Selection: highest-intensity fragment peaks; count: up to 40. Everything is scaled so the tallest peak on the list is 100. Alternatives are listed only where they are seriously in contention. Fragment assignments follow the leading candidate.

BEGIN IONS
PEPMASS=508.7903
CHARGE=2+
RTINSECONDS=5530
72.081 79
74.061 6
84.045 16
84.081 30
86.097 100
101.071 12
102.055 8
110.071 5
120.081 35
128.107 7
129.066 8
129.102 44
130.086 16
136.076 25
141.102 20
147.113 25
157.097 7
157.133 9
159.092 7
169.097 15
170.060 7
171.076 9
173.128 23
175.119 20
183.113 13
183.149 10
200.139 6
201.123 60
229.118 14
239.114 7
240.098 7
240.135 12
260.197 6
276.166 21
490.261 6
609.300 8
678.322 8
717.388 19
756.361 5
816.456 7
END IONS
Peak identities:
y1 +R 175.119
y2 +T 276.166
y4 +VD 490.261
y7 +GGI 717.388
y8 +V 816.456
b2 +VT 201.123
b2-H2O 183.113
a2 173.128
int(VG-CO) 129.102
int(VG) 157.097
Imm-V 72.081
Imm-T 74.061
Imm-L/I 86.097
Ranked matches:
1. VTVGGIVDTR 99%
Modified residues: none
Formula: C43H77N13O15
Mass error: -0.2 ppm
Intensity explained: 54%
Bond coverage: 5 of 9
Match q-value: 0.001
Measured neutral mass: 1015.566 Da
Stretches of unproven order: V1-T2, G4-I6, V7-D8

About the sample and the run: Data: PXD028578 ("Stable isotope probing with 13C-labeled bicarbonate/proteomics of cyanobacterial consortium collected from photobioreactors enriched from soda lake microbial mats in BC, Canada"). Cell pellets lysed in SDT buffer with bead beating and heating; FASP tryptic digestion; nanoLC on 50 cm PepMap C18 column, 260 min gradient, Q Exactive Plus Orbitrap; 13C/12C of peptides by Calis-p. Sample details: organism: cyanobacterial consortium (Candidatus Phormidium alkaliphilum with heterotrophic bacteria); material: cell pellet; treatment: 13C-bicarbonate (2% 13C); setting: stirred photobioreactor, 16:8 h light:dark. Peptides were produced with trypsin as the protease. Fragmentation by HCD.